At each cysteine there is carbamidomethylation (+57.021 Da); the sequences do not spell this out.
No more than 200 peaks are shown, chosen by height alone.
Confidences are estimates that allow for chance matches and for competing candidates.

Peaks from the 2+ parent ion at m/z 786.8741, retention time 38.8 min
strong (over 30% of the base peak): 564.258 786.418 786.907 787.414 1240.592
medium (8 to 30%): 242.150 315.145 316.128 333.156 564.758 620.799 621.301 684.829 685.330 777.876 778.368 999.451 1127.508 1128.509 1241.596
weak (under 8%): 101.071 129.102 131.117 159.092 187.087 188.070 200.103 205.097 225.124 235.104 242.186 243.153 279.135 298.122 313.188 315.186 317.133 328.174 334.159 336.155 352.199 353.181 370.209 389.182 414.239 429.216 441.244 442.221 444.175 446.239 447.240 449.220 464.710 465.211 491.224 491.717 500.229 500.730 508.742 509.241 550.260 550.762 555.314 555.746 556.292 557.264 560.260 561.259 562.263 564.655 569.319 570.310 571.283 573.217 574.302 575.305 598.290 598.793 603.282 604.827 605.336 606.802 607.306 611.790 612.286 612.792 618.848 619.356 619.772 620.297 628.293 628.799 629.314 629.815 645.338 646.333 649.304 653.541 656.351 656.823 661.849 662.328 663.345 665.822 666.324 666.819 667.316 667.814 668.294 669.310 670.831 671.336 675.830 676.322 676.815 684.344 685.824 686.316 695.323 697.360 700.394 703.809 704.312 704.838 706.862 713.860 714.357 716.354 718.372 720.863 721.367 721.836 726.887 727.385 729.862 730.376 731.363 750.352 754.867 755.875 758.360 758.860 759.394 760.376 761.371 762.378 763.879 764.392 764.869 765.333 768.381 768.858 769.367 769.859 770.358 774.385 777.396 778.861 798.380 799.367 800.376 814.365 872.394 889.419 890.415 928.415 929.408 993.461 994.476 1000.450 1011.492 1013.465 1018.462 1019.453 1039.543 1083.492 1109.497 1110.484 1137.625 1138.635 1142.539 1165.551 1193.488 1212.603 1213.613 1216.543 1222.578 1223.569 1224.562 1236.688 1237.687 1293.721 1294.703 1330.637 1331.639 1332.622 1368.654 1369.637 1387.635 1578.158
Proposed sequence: NGRNIEDEAQIQW
Estimated probability: 99%
Mods: none | Mass error: +0.5 ppm | Explained intensity: 48% | Bonds covered: 9 of 12 | Residues whose order the peaks leave open: N1-R3, I5-E6
Peak assignments: 101.071 [imm. Q]; 159.092 [imm. W]; 187.087 [y1-H2O]; 200.103 [internal AQ]; 205.097 [y1]; 242.150 [internal QI]; 243.153 [internal QI M+1]; 313.188 [internal AQI]; 315.145 [y2-H2O]; 316.128 [y2-NH3]; 317.133 [y2-NH3 M+1]; 328.174 [b3]; 333.156 [y2]; 334.159 [y2 M+1]; 370.209 [internal QIQ]; 429.216 [y3-NH3]; 441.244 [internal AQIQ]; 442.221 [b4]; 444.175 [internal DEAQ]; 446.239 [y3]; 447.240 [y3 M+1]; 464.710 [b8++]; 465.211 [b8++ M+1]; 491.224 [b9-H2O++]; 491.717 [b9-NH3++]; 500.229 [b9++]; 500.730 [b9++ M+1]; 555.746 [b10-NH3++]; 556.292 [y4-H2O]; 564.258 [b10++]; 564.758 [b10++ M+1]; 574.302 [y4]; 575.305 [y4 M+1]; 611.790 [b11-H2O++]; 612.286 [b11-NH3++]; 612.792 [b11-NH3++ M+1]; 620.799 [b11++]; 621.301 [b11++ M+1]; 645.338 [y5]; 656.351 [a6]; 675.830 [b12-H2O++]; 676.322 [b12-NH3++]; 684.344 [b6]; 684.829 [b12++]; 685.330 [b12++ M+1]; 774.385 [y6]; 777.876 [parent-H2O++]; 778.368 [parent-NH3++]; 799.367 [b7]; 800.376 [b7 M+1]; 928.415 [b8]; 999.451 [b9]; 1000.450 [b9 M+1]; 1109.497 [b10-H2O]; 1110.484 [b10-NH3]; 1127.508 [b10]; 1128.509 [b10 M+1]; 1212.603 [a11]; 1213.613 [a11 M+1]; 1222.578 [b11-H2O]; 1223.569 [b11-NH3]; 1224.562 [b11-NH3 M+1]; 1240.592 [b11]; 1241.596 [b11 M+1]; 1368.654 [b12]

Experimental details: Sample conditions: run type: standard. The fragmentation method was HCD. Sample: chemically synthesised peptides.